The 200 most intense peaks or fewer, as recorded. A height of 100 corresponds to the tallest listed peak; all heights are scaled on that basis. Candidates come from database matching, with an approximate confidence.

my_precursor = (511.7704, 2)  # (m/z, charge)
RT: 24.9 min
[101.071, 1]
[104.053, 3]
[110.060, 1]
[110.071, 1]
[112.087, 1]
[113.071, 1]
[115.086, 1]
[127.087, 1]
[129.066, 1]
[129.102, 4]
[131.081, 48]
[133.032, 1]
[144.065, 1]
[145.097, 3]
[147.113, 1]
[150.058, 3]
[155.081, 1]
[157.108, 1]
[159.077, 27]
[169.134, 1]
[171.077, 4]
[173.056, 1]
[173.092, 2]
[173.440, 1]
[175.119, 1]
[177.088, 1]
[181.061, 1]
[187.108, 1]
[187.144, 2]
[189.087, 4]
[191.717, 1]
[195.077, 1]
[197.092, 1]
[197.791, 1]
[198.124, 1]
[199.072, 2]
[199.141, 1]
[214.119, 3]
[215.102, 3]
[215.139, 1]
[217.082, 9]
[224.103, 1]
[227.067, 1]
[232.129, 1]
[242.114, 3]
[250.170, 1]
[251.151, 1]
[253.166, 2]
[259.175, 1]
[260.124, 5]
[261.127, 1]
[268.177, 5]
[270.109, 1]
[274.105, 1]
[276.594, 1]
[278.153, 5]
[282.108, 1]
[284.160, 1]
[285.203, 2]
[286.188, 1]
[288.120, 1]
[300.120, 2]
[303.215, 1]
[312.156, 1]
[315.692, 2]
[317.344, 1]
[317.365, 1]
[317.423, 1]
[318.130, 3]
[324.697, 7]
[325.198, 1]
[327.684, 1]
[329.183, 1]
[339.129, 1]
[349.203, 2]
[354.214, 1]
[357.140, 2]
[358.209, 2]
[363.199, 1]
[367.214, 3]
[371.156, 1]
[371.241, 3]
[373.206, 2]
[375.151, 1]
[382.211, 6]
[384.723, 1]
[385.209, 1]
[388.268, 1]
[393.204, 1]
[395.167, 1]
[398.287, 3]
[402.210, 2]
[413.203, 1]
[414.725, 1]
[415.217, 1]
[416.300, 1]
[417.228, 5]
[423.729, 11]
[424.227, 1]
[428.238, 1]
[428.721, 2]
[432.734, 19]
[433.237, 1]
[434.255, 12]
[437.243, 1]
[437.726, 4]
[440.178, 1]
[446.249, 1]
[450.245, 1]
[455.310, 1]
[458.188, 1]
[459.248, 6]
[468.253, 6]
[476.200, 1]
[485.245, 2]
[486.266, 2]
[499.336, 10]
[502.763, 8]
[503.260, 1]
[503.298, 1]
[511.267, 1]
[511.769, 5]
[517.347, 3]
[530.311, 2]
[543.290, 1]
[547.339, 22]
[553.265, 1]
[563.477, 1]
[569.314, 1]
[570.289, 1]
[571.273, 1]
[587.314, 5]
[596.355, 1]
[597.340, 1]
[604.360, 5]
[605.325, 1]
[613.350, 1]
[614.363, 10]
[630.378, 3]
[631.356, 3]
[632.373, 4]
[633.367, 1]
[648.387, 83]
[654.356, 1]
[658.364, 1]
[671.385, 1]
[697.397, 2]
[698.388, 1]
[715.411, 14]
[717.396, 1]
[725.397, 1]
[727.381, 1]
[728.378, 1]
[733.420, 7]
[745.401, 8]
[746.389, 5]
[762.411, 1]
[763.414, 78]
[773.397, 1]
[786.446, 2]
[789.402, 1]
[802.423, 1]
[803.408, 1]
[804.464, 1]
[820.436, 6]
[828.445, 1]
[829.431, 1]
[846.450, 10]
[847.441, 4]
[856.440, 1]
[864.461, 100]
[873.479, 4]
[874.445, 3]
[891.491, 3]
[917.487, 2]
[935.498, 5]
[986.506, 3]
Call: SATDTIRKM, high
Modifications: none
Elemental formula: C41H75N13O15S
Monoisotopic mass: 1021.5226 Da
Precursor error: +3.5 ppm
Bonds covered: 8 of 8
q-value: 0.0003
Source protein: Vacuolar protein sorting-associated protein 51 homolog (VPS51, Q9UID3)
Position in protein: 117-125
Organism: Homo sapiens
Measured neutral mass: 1021.526 Da
Marked peaks:
ion	m/z
Imm-M	104.053
Imm-R-NH3	112.087
a2	131.081
internal AT-CO	145.097
y1	150.058
internal AT-H2O	155.081
b2	159.077
internal AT	173.092
internal TI-CO	187.144
internal TD-CO	189.087
internal TD-H2O	199.072
internal TI	215.139
internal TD	217.082
a3	232.129
b3-H2O	242.114
b3	260.124
b3 isotope	261.127
internal ATD-H2O	270.109
y2	278.153
internal RK	285.203
internal ATD	288.120
internal TDT-H2O	300.120
y5-H2O(2+)	315.692
internal TDT	318.130
y5(2+)	324.697
y5(2+) isotope	325.198
b4-H2O	357.140
internal TIR	371.241
y6-H2O(2+)	373.206
b4	375.151
y6(2+)	382.211
internal IRK	398.287
y3-NH3	417.228
y7-H2O(2+)	423.729
y7-H2O(2+) isotope	424.227
b8-H2O(2+)	428.238
y7(2+)	432.734
y7(2+) isotope	433.237
y3	434.255
b8(2+)	437.243
b5-H2O	458.188
y8-H2O(2+)	459.248
y8(2+)	468.253
b5	476.200
internal DTIR	486.266
internal TIRK	499.336
p-H2O(2+)	502.763
p-H2O(2+) isotope	503.260
p(2+)	511.769
y4-NH3	530.311
y4	547.339
b6-H2O	571.273
y5-H2O	630.378
y5-NH3	631.356
y5	648.387
y6-H2O	745.401
y6-NH3	746.389
y6	763.414
y7-H2O	846.450
y7-NH3	847.441
y7	864.461
b8	873.479
y8-H2O	917.487
y8	935.498

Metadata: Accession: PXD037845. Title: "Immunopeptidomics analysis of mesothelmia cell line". Organism(s): Homo sapiens. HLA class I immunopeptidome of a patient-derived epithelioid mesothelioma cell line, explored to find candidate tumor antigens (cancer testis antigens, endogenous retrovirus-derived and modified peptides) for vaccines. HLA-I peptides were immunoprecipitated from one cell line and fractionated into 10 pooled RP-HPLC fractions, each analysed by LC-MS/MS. No protease step here; the peptides were measured undigested. The mass spectrometer used for acquisition was Orbitrap Fusion.